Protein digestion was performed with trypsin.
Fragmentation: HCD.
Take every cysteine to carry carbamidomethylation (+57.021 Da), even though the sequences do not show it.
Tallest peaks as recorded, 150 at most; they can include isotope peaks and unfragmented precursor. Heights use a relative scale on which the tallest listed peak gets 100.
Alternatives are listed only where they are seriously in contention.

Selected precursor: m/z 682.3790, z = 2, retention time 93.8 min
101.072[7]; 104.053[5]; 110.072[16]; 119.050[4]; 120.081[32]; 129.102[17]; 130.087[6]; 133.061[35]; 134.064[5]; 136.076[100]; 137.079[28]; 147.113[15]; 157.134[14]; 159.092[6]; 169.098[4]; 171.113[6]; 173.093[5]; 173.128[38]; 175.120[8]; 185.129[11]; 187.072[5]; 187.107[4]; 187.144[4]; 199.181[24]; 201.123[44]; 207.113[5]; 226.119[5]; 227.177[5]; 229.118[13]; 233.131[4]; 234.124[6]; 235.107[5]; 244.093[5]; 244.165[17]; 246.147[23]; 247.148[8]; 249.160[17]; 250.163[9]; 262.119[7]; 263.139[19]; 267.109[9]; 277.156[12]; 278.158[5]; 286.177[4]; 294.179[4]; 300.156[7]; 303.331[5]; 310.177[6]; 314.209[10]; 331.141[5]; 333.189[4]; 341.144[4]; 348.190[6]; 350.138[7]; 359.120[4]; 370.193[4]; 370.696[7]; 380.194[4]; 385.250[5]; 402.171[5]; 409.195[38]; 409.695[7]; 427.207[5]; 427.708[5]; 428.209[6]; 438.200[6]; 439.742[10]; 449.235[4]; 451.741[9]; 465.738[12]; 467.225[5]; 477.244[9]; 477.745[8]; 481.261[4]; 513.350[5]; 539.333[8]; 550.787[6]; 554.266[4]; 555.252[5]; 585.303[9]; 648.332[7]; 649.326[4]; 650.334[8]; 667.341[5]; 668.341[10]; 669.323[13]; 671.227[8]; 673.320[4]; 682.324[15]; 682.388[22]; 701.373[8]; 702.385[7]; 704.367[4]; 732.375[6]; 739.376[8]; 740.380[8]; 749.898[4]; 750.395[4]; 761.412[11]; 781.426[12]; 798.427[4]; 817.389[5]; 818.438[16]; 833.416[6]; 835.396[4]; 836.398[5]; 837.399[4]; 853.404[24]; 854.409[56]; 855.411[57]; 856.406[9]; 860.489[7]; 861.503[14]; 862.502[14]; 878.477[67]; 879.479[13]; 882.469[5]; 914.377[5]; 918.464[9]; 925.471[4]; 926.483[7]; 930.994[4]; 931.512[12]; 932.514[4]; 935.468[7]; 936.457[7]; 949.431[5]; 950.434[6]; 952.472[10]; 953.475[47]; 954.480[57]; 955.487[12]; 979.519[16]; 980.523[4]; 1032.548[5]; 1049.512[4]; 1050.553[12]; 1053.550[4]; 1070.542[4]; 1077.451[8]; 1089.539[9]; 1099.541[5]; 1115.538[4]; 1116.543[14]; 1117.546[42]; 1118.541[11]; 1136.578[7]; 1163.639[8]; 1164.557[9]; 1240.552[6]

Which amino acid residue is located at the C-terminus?
K = lysine.

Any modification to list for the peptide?
None.

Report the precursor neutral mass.
Using (m/z − 1.00728) × 2, the mass is 1362.743 Da.

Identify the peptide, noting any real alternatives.
1) TVLATPPYQVFK: strong, 90%

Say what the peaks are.
  101.072 immonium Q
  120.081 immonium F
  129.102 y1-H2O+
  130.087 y1-NH3+
  136.076 immonium Y
  137.079 immonium Y isotope
  147.113 y1+
  173.128 a2+
  201.123 b2+
  277.156 y2-NH3+
  278.158 y2-NH3+ isotope
  286.177 internal-LAT
  294.179 y2+
  314.209 b3+
  385.250 b4+
  439.742 y7++
  481.261 y8-H2O++
  585.303 internal-PPYQV
  667.341 y5-NH3+
  682.388 precursor++
  732.375 internal-PPYQVF
  781.426 y6+
  878.477 y7+
  879.479 y7+ isotope
  979.519 y8+
  980.523 y8+ isotope
  1032.548 y9-H2O+
  1050.553 y9+
  1053.550 b10-NH3+
  1163.639 y10+